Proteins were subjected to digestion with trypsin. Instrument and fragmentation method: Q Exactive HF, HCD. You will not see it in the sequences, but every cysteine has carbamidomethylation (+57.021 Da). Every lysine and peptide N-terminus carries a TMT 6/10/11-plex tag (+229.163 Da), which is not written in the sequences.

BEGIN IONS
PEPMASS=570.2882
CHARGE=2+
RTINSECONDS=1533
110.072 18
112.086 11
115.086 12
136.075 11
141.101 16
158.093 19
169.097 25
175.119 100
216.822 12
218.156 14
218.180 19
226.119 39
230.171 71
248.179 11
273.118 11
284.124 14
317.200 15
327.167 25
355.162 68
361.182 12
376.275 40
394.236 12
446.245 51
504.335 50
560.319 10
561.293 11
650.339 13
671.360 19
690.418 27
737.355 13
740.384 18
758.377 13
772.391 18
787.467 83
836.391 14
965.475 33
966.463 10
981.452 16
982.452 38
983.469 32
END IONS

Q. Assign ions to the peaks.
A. {"y1+": 175.119, "intact tag": 230.171, "b6+": 965.475, "y1-NH3+": 158.093, "b3+": 650.339, "y3+": 361.182, "Imm-R-NH3": 112.086, "precursor-H2O++": 561.293, "Imm-Y": 136.075}

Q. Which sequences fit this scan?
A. WAYEGER (0.85)